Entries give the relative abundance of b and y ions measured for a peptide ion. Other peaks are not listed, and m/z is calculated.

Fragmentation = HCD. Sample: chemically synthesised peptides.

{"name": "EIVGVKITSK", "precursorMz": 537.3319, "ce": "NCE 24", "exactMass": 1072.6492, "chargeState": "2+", "ions": {"927.551": [9, "b9"],"840.519": [5, "b8"],"831.530": [100, "y8"],"732.461": [84, "y7"],"675.440": [9, "y6"],"576.372": [25, "y5"],"498.292": [6, "b5"],"472.811": [15, "y9++"],"448.277": [8, "y4"],"416.269": [80, "y8++"],"399.224": [9, "b4"],"366.734": [11, "y7++"],"342.202": [11, "b3"],"335.193": [8, "y3"],"243.134": [56, "b2"],"234.145": [14, "y2"],"147.113": [15, "y1"]}}

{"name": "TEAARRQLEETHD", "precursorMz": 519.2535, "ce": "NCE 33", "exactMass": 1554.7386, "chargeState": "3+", "ions": {"871.379": [2, "y7"],"711.858": [7, "b12++"],"663.331": [5, "y11++"],"643.328": [100, "b11++"],"592.805": [52, "b10++"],"528.283": [9, "b9++"],"514.244": [3, "y8++"],"407.220": [2, "b7++"],"372.151": [11, "y3"],"343.191": [4, "b6++"],"271.104": [15, "y2"],"231.098": [9, "b2"],"134.045": [5, "y1"]}}

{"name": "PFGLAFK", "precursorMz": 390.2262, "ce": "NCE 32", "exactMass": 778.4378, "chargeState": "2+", "ions": {"682.392": [100, "y6"],"535.324": [71, "y5"],"486.271": [15, "b5"],"478.302": [11, "y4"],"415.234": [16, "b4"],"365.218": [43, "y3"],"302.150": [33, "b3"],"294.181": [89, "y2"],"245.128": [21, "b2"],"147.113": [61, "y1"]}}

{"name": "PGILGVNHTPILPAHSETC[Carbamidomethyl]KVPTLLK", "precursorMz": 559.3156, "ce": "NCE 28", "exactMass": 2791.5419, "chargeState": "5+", "ions": {"1275.698": [1, "y11"],"1212.710": [1, "b12"],"1099.626": [1, "b11"],"1059.623": [1, "y9"],"998.009": [1, "b19++"],"952.537": [3, "y17++"],"904.011": [2, "y16++"],"889.489": [4, "b9"],"847.469": [8, "y15++"],"842.468": [6, "y23+++"],"804.774": [6, "y22+++"],"798.545": [1, "y7"],"790.927": [35, "y14++"],"788.441": [4, "b8"],"742.401": [5, "y13++"],"741.397": [2, "b21+++"],"714.729": [1, "y19+++"],"708.374": [6, "b20+++"],"706.882": [10, "y12++"],"690.904": [2, "b14++"],"670.450": [8, "y6"],"669.043": [6, "y18+++"],"665.675": [6, "b19+++"],"655.385": [2, "b13++"],"651.382": [6, "b7"],"638.352": [11, "y11++"],"635.361": [42, "y17+++"],"612.332": [4, "b18+++"],"606.859": [10, "b12++"],"603.010": [1, "y16+++"],"594.836": [2, "y10++"],"578.649": [2, "b17+++"],"571.381": [100, "y5"],"565.315": [8, "y15+++"],"550.317": [27, "b11++"],"537.340": [4, "b6"],"535.635": [1, "b16+++"],"530.315": [4, "y9++"],"527.620": [25, "y14+++"],"506.624": [3, "b15+++"],"495.269": [1, "y13+++"],"493.775": [2, "b10++"],"474.329": [4, "y4"],"471.590": [9, "y12+++"],"445.248": [57, "b9++"],"438.271": [4, "b5"],"399.776": [1, "y7++"],"394.724": [26, "b8++"],"381.250": [11, "b4"],"373.281": [3, "y3"],"335.729": [6, "y6++"],"286.194": [27, "y5++"],"268.166": [26, "b3"],"260.197": [6, "y2"],"187.144": [1, "y3++"],"155.081": [27, "b2"],"147.113": [13, "y1"]}}

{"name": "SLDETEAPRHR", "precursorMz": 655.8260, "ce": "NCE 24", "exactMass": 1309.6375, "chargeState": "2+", "ions": {"1136.533": [51, "b10"],"999.474": [10, "b9"],"636.369": [22, "y5"],"565.332": [11, "y4"],"555.768": [13, "y9++"],"498.254": [100, "y8++"],"433.733": [24, "y7++"],"318.688": [23, "y5++"],"312.178": [13, "y2"],"175.119": [45, "y1"]}}

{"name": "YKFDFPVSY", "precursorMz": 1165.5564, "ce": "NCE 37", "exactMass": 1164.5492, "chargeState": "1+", "ions": {"701.329": [21, "b5"],"612.303": [19, "y5"],"554.261": [57, "b4"],"465.234": [53, "y4"],"439.234": [89, "b3"],"368.182": [9, "y3"],"292.166": [100, "b2"],"269.113": [72, "y2"],"182.081": [24, "y1"]}}

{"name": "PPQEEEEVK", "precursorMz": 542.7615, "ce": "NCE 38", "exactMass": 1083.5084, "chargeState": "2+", "ions": {"987.463": [46, "y8"],"938.410": [13, "b8"],"890.410": [22, "y7"],"839.342": [82, "b7"],"762.352": [30, "y6"],"710.299": [64, "b6"],"633.309": [15, "y5"],"581.257": [34, "b5"],"494.235": [91, "y8++"],"452.214": [11, "b4"],"246.181": [48, "y2"],"147.113": [100, "y1"]}}

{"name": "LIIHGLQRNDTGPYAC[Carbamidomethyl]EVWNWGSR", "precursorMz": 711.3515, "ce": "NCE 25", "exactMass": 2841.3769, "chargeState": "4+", "ions": {"1193.516": [3, "y9"],"1169.573": [4, "b20++"],"1160.653": [1, "b10"],"1112.552": [2, "b19++"],"1033.485": [10, "y8"],"1019.512": [34, "b18++"],"969.978": [66, "b17++"],"905.457": [30, "b16++"],"904.442": [23, "y7"],"842.078": [2, "b21+++"],"825.442": [63, "b15++"],"805.374": [100, "y6"],"789.923": [49, "b14++"],"789.363": [2, "y20+++"],"742.037": [8, "b19+++"],"708.391": [4, "b13++"],"680.011": [1, "b18+++"],"659.865": [26, "b12++"],"646.988": [4, "b17+++"],"631.354": [3, "b11++"],"619.295": [57, "y5"],"603.974": [1, "b16+++"],"597.261": [6, "y9++"],"580.830": [1, "b10++"],"550.630": [14, "b15+++"],"534.340": [1, "b5"],"526.951": [4, "b14+++"],"523.317": [1, "b9++"],"517.246": [1, "y8++"],"505.252": [36, "y4"],"477.318": [4, "b4"],"472.597": [3, "b13+++"],"452.725": [7, "y7++"],"403.191": [16, "y6++"],"340.259": [1, "b3"],"319.172": [29, "y3"],"310.151": [3, "y5++"],"262.151": [5, "y2"],"253.130": [1, "y4++"],"227.175": [5, "b2"],"175.119": [4, "y1"]}}